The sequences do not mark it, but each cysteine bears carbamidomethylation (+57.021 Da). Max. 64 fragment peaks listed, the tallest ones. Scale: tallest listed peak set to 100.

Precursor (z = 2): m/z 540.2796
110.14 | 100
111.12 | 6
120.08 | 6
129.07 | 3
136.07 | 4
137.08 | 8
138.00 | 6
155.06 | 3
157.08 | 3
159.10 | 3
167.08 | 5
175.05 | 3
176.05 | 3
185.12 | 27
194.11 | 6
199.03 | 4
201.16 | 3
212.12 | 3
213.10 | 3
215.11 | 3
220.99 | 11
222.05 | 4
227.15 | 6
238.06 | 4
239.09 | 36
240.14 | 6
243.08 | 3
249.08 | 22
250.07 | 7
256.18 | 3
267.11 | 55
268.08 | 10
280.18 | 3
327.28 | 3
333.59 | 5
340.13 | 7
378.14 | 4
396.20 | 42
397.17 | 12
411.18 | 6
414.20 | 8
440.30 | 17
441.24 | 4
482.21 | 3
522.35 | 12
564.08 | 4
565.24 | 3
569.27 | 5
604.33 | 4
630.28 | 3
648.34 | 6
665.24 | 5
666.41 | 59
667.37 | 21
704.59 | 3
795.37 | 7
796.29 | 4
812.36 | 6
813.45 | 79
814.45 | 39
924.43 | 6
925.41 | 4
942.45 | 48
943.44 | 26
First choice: HEFPELAAR(+10.01)
Certainty: 0.99
Not ruled out: none close
Mods: a heavy SILAC label on R9; Theoretical neutral mass: 1078.5435 Da; Error: +1.1 ppm; Bond coverage: 8 of 8; Taxon: Homo sapiens; Observed mass: 1078.545 Da; Residues whose order the peaks leave open: none
Fragment matches: y7 (813.45) | y6 (666.41) | b2 (267.11) | y8 (942.45) | b3-H2O (396.20) | y7+i (814.45) | a2 (239.09) | y1 (185.12) | y8+i (943.44) | b2-H2O (249.08) | y6+i (667.37) | y4 (440.30) | b3-H2O+i (397.17) | y4^2 (220.99) | b3 (414.20) | y7-H2O (795.37) | y6-H2O (648.34) | y8-H2O (924.43) | F immonium (120.08) | y5 (569.27) | y1-H2O (167.08) | y7-H2O+i (796.29) | y4+i (441.24) | y3 (327.28) | y2 (256.18)

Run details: Material from Homo sapiens was analysed. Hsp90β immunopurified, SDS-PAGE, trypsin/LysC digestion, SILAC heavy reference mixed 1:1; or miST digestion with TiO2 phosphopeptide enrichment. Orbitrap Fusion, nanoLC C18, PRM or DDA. Mass spectrometer used: Orbitrap Fusion. Fragment m/z values are accurate only to about 0.5.